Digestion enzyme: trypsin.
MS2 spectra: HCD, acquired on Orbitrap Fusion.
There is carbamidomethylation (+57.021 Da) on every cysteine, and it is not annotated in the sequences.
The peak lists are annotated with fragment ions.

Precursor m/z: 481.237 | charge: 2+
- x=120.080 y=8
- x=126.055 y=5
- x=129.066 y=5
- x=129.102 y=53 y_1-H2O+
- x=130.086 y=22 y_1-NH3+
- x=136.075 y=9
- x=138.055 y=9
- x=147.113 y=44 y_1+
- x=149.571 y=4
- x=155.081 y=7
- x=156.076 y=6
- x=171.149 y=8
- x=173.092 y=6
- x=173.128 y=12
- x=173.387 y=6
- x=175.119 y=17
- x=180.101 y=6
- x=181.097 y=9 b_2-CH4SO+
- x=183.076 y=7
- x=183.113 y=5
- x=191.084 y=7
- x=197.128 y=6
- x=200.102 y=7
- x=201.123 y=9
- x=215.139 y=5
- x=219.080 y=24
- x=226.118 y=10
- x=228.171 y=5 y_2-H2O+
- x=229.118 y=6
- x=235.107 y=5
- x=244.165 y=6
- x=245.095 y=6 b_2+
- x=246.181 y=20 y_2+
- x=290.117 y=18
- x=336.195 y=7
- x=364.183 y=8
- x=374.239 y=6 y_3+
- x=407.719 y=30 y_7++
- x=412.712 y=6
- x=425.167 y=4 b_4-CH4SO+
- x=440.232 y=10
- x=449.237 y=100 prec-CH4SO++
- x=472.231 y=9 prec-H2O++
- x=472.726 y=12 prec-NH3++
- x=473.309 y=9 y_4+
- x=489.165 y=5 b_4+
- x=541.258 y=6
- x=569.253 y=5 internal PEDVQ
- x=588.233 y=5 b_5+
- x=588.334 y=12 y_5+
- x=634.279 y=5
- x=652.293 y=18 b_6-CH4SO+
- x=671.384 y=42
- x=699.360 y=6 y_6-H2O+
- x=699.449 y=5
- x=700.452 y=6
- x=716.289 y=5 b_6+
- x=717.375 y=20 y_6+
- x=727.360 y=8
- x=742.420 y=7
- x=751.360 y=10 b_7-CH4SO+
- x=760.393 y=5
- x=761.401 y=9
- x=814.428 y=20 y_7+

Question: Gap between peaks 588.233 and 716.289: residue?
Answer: Measured gap 128.056 versus residue mass 128.059: a match to glutamine (Q).

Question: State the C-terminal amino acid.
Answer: Lysine, symbol K.

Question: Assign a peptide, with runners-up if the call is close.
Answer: M[Oxidation]PEDVQVK
Certainty: 0.99

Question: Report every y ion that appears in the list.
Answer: y1, y2, y3, y4, y5, y6 and y7.

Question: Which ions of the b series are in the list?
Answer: b2, b4, b5 and b6.